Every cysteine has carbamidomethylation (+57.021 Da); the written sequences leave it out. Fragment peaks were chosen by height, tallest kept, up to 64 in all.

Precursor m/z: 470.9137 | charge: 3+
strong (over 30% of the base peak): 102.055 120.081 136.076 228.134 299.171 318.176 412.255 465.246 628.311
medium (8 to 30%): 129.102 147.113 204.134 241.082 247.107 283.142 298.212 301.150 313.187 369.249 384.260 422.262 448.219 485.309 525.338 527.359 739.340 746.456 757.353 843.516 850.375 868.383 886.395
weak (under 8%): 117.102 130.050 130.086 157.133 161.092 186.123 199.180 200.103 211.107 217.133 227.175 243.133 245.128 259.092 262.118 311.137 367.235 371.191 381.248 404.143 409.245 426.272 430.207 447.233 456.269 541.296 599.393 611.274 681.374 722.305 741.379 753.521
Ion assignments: 102.055 (imm(E)), 120.081 (imm(F)), 129.102 (y1-H2O), 130.086 (y1-NH3), 136.076 (imm(Y)), 147.113 (y1), 186.123 (y2-H2O), 199.180 (internal LI-CO), 200.103 (internal QA), 204.134 (y2), 211.107 (b2-NH3), 227.175 (internal LI), 228.134 (b2), 241.082 (internal EE-H2O), 243.133 (internal IE), 259.092 (internal EE), 262.118 (internal FN), 283.142 (internal YF-CO), 298.212 (internal ALI), 299.171 (b3), 301.150 (y3-NH3), 311.137 (internal YF), 313.187 (internal QAL), 318.176 (y3), 384.260 (a4), 412.255 (b4), 426.272 (internal QALI), 447.233 (y4-H2O), 448.219 (y4-NH3), 465.246 (y4), 525.338 (b5), 628.311 (y5), 739.340 (y6-H2O), 757.353 (y6), 868.383 (y7-H2O), 886.395 (y7)
Proposed sequence: VQALIEEYFNGK
Confidence in the match: 0.99
Modifications: none
Chemical formula: C65H99N15O20
Calculated mass: 1409.7191 Da
Precursor error: +0.1 ppm
Explained intensity: 80%
Backbone bonds with an ion: 10 of 11
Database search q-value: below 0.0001
Measured neutral mass: 1409.719 Da
Order taken from the database: V1-Q2

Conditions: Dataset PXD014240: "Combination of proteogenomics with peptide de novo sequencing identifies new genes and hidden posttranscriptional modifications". The biological material was derived from Sordaria macrospora. The sample: strain: R19027 (wild type); genotype: wild type; genome: PRJNA391581; material: mycelium; time: 7 days; medium: BMM liquid medium; method: trypsin digestion, pH 8. Proteolysis was carried out with trypsin.